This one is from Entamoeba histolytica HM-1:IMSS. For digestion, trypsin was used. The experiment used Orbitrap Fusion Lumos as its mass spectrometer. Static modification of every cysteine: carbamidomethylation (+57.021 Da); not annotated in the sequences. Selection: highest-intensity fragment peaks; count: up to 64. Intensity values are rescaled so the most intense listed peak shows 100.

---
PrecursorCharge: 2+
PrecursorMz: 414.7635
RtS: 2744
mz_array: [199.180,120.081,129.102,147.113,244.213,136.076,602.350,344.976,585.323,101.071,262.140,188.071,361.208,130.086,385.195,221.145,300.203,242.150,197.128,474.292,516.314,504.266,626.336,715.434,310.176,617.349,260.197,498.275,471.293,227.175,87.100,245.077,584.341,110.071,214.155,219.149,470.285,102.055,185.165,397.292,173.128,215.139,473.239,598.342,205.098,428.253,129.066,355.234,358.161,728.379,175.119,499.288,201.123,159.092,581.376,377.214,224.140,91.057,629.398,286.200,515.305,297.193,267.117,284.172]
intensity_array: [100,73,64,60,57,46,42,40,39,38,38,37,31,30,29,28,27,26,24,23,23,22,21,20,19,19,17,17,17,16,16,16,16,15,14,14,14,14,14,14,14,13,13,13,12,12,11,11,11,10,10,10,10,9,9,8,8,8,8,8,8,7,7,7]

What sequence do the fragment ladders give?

The precursor at m/z 414.7635 with charge 2+ has a neutral mass of 827.512 Da.

The y series goes from the C-terminus, and its starting value is water plus a proton (19.018):
y1 147.113: +128.095 = K
y2 262.140: +115.027 = D
y3 361.208: +99.068 = V
y4 474.292: +113.084 = L/I
y5 602.350: +128.058 = Q
y6 715.434: +113.084 = L/I
Step from the last y ion to MH+: 113.09 = L/I

Reading from the N-terminal end, the b series starts at a proton (1.007):
b2 227.175: +226.168 = perhaps L/I + L/I
b3 355.234: +128.059 = Q

Matched to LIQIVDK, 827.512 Da calc. Caveat: nothing in these steps tells L from I.

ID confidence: 99%
Annotation: {"101.07": "imm Q", "129.10": "y1-H2O", "130.09": "y1-NH3", "147.11": "y1", "199.18": "a2", "227.18": "b2", "262.14": "y2", "355.23": "b3", "361.21": "y3", "474.29": "y4", "584.34": "y5-H2O", "585.32": "y5-NH3", "602.35": "y5", "715.43": "y6"}